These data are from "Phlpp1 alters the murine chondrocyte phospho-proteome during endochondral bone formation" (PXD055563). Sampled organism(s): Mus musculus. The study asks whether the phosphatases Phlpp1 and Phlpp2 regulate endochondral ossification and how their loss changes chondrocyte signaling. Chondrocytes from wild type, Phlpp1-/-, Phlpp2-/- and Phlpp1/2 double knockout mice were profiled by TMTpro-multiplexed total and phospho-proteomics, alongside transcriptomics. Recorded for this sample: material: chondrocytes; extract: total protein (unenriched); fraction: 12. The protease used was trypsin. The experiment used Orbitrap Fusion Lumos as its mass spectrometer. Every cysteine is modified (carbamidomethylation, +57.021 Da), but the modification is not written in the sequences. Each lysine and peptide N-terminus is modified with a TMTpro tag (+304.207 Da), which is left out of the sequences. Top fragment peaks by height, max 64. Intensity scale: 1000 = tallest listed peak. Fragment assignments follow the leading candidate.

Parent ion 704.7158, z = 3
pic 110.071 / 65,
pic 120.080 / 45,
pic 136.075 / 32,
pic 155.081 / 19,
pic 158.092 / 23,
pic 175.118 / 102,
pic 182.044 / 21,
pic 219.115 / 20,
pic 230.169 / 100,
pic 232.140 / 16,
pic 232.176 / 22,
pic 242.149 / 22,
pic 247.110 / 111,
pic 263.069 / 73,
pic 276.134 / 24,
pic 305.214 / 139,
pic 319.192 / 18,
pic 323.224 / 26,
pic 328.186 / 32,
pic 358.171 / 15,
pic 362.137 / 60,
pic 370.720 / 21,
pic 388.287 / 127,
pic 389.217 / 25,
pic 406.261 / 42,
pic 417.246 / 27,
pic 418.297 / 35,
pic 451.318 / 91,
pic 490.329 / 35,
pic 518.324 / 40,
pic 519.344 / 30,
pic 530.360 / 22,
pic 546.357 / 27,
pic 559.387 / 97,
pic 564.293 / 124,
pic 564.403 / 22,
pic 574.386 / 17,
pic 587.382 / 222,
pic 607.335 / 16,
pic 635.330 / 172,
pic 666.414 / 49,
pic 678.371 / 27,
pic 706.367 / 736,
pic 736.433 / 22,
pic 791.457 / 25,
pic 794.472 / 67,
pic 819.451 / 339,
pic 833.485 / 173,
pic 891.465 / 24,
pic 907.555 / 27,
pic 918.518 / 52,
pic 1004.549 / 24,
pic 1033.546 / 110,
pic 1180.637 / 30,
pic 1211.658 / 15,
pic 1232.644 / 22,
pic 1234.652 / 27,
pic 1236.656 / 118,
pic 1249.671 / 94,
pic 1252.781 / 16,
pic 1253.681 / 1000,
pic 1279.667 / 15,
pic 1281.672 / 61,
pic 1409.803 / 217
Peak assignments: {"247.110": "y(2)", "305.214": "cleaved tag", "328.186": "internal IVD", "362.137": "internal VDM(+15.99)", "417.246": "y(5)++", "564.293": "b(3)", "587.382": "internal PGK", "607.335": "a(4)", "635.330": "b(4)", "678.371": "a(5)", "706.367": "b(5)", "736.433": "y(4)", "791.457": "a(6)", "819.451": "b(6)", "833.485": "y(5)", "918.518": "b(7)", "1033.546": "b(8)"}
Match: SGDAAIVDM(+15.99)VPGKPM
Posterior probability: 99%
Other contenders: -
Formula: C79[13C]14H156N18[15N]4O28S2
Calculated monoisotopic mass: 2111.1252 Da
Mass error: +0.2 ppm
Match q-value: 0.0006
Protein match: Elongation factor 1-alpha 1 (Eef1a1, P10126)
Residues: 396-410
Peptide ends: one end was not made by the enzyme